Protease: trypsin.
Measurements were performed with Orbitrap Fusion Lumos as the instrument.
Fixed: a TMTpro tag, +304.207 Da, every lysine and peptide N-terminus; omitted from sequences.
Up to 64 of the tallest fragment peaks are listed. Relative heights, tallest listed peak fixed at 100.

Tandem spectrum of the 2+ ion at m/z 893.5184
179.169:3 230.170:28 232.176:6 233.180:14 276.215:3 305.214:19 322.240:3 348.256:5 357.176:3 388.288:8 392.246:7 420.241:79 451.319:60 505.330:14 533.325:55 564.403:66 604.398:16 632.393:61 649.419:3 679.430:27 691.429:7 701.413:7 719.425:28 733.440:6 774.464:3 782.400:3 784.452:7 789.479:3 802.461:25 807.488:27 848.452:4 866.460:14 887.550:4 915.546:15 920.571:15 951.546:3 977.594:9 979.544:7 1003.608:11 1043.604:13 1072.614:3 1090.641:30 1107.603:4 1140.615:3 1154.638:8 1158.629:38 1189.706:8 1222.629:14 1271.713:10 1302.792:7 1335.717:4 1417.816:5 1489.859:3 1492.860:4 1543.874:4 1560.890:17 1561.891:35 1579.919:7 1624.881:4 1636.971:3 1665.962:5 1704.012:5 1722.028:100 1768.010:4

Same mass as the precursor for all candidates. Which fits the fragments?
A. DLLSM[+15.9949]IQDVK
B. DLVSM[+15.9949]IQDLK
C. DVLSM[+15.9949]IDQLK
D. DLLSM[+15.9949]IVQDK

B, sequence DLVSM[+15.9949]IQDLK. b and y ion matches: 6 for A, 15 for B, 12 for C and 6 for D.

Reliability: confident, 99%
Peak identities:
ion	m/z
b1	420.241
y2	564.403
b3	632.393
y1	451.319
b2	533.325
b8-CH4SO	1158.629
y7-CH4SO	1090.641
b4	719.425
y3	679.430
y4	807.488
b5-CH4SO	802.461
whole tag	305.214
a3	604.398
b6-CH4SO	915.546
y5	920.571
b5	866.460
a2	505.330
b8	1222.629
b7-CH4SO	1043.604
y6-CH4SO	1003.608
b9-CH4SO	1271.713
y8-CH4SO	1189.706
y7	1154.638
y9-CH4SO	1302.792
a4	691.429
b6	979.544
b4-H2O	701.413
a1	392.246
b7	1107.603
b5-H2O	848.452
b9	1335.717
y4-H2O	789.479
a6	951.546
IQD internal	357.176